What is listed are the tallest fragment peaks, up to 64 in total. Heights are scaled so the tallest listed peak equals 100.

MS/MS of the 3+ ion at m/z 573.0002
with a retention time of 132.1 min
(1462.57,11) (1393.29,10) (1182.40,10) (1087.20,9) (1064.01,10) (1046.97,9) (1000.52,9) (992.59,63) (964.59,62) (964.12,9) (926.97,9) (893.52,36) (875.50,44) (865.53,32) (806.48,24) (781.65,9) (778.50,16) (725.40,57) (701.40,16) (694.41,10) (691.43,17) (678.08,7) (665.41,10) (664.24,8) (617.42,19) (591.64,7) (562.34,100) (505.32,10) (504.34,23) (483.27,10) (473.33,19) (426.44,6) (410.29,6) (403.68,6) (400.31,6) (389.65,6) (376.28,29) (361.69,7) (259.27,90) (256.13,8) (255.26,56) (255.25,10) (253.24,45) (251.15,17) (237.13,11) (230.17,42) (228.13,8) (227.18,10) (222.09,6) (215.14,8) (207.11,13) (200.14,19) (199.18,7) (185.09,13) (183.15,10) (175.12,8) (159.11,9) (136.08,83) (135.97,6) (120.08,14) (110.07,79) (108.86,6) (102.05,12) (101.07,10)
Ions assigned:
376.28	y1
505.32	y2
562.34	y3
725.40	y4
185.09	b2
256.13	b3
483.27	b5
806.48	b8
893.52	b9
992.59	b10
875.50	b9-H2O
228.13	a3
778.50	a8
865.53	a9
964.59	a10
102.05	Imm-E
136.08	Imm-Y
230.17	whole tag
Proposed peptide: (+42.01)-AAAARPLISVYGEK(+229.16) (confident, 99%)
PTMs: acetylation on the N-terminus and a TMT 6/10/11-plex tag on K14 | Theoretical neutral mass: 1715.9773 Da | Error: +0.8 ppm | Explained intensity: 48% | Backbone bonds with an ion: 9 of 13 | Neutral mass: 1715.979 Da | Residues whose order the peaks leave open: A1-A2, A4-R5, P6-I8

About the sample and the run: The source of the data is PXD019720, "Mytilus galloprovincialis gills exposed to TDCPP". Organism: Mytilus galloprovincialis. Sample conditions: run type: fraction series; material: gills; mixed conditions: control, solvent control (acetone) and TDCPP 10 µg/L at 7 and 28 days; extract: high pH reversed-phase peptide fraction; fraction: fraction 5. The protease used was trypsin. For these measurements the instrument was LTQ Orbitrap Elite.